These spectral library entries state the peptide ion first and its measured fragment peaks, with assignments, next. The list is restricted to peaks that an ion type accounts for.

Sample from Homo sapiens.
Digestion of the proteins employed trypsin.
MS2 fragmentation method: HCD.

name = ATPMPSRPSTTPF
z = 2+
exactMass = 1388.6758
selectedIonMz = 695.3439
m/z & интенсивность & отнесение \\
104.053 & 29 & imm. M \\
120.081 & 25 & imm. F \\
145.097 & 81 & a2 \\
173.092 & 86 & b2 \\
201.105 & 514 & internal PM-CO \\
229.100 & 266 & internal PM \\
252.134 & 116 & b3-H2O \\
263.139 & 587 & y2 \\
270.145 & 48 & b3 \\
341.192 & 29 & internal PSR \\
364.188 & 34 & y3 \\
495.254 & 76 & y9²⁺ \\
609.302 & 80 & y11²⁺ \\
892.449 & 27 & y8 \\
971.493 & 23 & y9-H2O \\
989.503 & 999 & y9 \\
1099.553 & 53 & a11 \\
1109.540 & 25 & b11-H2O \\
1120.545 & 66 & y10 \\
1127.549 & 71 & b11 \\
1217.597 & 143 & y11 \\
Reliability: 0.99

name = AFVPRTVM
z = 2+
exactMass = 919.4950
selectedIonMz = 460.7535
m/z & интенсивность & отнесение \\
120.081 & 529 & imm. F \\
150.058 & 61 & y1 \\
173.128 & 214 & internal TV-CO \\
191.117 & 592 & a2 \\
197.128 & 23 & internal VP \\
201.123 & 37 & internal TV \\
219.112 & 536 & b2 \\
254.160 & 30 & internal PR \\
302.168 & 32 & y5²⁺ \\
318.180 & 24 & b3 \\
454.277 & 34 & internal VPRT \\
586.303 & 22 & y5-NH3 \\
603.327 & 999 & y5 \\
702.396 & 307 & y6 \\
849.457 & 25 & y7 \\
Reliability: 0.95

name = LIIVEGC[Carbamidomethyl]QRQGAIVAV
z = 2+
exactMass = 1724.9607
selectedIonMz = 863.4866
m/z & интенсивность & отнесение \\
171.113 & 246 & y2-H2O \\
185.164 & 171 & internal IV-CO \\
189.123 & 174 & y2 \\
199.180 & 568 & a2 \\
213.160 & 184 & internal IV \\
227.175 & 999 & b2 \\
340.259 & 539 & b3 \\
342.202 & 120 & internal IVE \\
439.327 & 137 & b4 \\
455.285 & 110 & internal IIVE \\
627.834 & 324 & b11²⁺ \\
663.352 & 525 & b12²⁺ \\
1069.579 & 111 & b9 \\
1158.603 & 386 & y11 \\
1269.636 & 85 & y12-H2O \\
1287.646 & 350 & y12 \\
1325.699 & 399 & b12 \\
1386.716 & 237 & y13 \\
1410.786 & 126 & a13 \\
1438.784 & 276 & b13 \\
1499.795 & 119 & y14 \\
Reliability: 0.99

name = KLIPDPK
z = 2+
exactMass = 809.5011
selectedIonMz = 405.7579
m/z & интенсивность & отнесение \\
101.108 & 62 & a1 \\
129.102 & 448 & y1-H2O \\
130.086 & 67 & y1-NH3 \\
147.113 & 201 & y1 \\
199.180 & 25 & internal LI-CO \\
213.087 & 70 & internal PD \\
224.175 & 25 & b2-H2O \\
225.159 & 61 & b2-NH3 \\
226.154 & 156 & y2-H2O \\
227.175 & 26 & internal LI \\
242.186 & 37 & b2 \\
244.165 & 999 & y2 \\
326.170 & 70 & internal IPD \\
327.276 & 36 & a3 \\
337.259 & 89 & b3-H2O \\
338.241 & 54 & b3-NH3 \\
355.270 & 213 & b3 \\
456.245 & 81 & y4 \\
550.325 & 38 & b5-NH3 \\
567.349 & 280 & b5 \\
569.331 & 54 & y5 \\
682.416 & 36 & y6 \\
Reliability: 0.99

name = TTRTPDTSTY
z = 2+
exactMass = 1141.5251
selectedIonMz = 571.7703
m/z & интенсивность & отнесение \\
136.075 & 553 & imm. Y \\
171.076 & 146 & internal TS-H2O \\
175.108 & 77 & a2 \\
181.097 & 83 & internal TP-H2O \\
182.081 & 999 & y1 \\
189.087 & 143 & internal TS \\
199.107 & 94 & internal TP \\
265.118 & 135 & y2-H2O \\
283.128 & 575 & y2 \\
336.668 & 72 & b6²⁺ \\
359.203 & 113 & b3 \\
387.193 & 93 & b7²⁺ \\
421.703 & 188 & b8-H2O²⁺ \\
430.707 & 77 & b8²⁺ \\
460.248 & 108 & b4 \\
472.225 & 117 & b9-H2O²⁺ \\
672.330 & 613 & b6 \\
755.365 & 166 & b7-H2O \\
773.378 & 490 & b7 \\
832.415 & 163 & a8 \\
842.398 & 544 & b8-H2O \\
860.408 & 534 & b8 \\
933.461 & 208 & a9 \\
943.448 & 226 & b9-H2O \\
961.455 & 372 & b9 \\
Reliability: 0.99

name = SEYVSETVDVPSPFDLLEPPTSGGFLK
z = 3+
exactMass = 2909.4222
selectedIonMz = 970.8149
m/z & интенсивность & отнесение \\
136.075 & 84 & imm. Y \\
147.113 & 39 & y1 \\
217.082 & 88 & b2 \\
316.150 & 36 & internal VSE \\
360.155 & 157 & internal PFD \\
380.145 & 178 & b3 \\
403.724 & 65 & y8²⁺ \\
452.250 & 370 & y9²⁺ \\
473.239 & 55 & internal PFDL \\
479.213 & 84 & b4 \\
521.307 & 34 & y5 \\
544.240 & 187 & internal PSPFD \\
657.324 & 95 & internal PSPFDL \\
677.276 & 37 & b6-H2O \\
715.366 & 71 & internal PFDLLE \\
778.324 & 50 & b7-H2O \\
796.327 & 36 & b7 \\
806.439 & 114 & y8 \\
877.393 & 45 & b8-H2O \\
885.481 & 39 & y9-H2O \\
901.470 & 58 & y17²⁺ \\
903.491 & 999 & y9 \\
1010.430 & 57 & b9 \\
1014.523 & 93 & y10-H2O \\
1032.535 & 210 & y10 \\
1091.489 & 52 & b10-H2O \\
1109.495 & 43 & b10 \\
1145.619 & 89 & y11 \\
Reliability: 0.99